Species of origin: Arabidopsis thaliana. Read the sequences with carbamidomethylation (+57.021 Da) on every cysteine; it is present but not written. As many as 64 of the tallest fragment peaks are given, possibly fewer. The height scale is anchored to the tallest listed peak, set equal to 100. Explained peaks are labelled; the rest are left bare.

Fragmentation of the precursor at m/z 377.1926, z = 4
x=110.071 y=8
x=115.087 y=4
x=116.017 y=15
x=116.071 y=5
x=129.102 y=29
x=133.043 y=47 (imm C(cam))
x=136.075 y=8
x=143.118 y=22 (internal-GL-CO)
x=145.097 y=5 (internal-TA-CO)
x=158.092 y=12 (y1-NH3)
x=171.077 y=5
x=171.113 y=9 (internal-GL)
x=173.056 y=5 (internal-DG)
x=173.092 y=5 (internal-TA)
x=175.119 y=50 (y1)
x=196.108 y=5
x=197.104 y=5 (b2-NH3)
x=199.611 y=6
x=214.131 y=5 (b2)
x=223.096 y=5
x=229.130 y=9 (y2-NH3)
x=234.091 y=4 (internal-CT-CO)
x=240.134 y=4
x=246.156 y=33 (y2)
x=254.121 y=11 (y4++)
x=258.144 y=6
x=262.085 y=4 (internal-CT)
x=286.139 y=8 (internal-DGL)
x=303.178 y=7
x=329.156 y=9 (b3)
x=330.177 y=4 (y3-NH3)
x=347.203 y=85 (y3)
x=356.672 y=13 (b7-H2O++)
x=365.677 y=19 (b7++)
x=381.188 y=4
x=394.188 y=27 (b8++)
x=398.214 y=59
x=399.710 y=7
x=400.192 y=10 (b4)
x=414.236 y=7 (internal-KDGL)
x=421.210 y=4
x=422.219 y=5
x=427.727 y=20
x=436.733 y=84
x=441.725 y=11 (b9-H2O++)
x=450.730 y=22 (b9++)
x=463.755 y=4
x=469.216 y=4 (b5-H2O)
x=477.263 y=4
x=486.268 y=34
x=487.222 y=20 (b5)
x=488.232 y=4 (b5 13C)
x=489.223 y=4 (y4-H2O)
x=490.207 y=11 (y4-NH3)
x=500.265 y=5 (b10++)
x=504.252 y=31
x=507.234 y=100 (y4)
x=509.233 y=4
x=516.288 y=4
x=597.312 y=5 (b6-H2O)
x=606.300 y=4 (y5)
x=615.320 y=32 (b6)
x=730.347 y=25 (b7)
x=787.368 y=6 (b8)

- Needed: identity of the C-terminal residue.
  Arginine (R).

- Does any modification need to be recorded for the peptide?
  No, none.

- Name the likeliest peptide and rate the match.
  GRDASKDGLVCTAR (very high, 99%)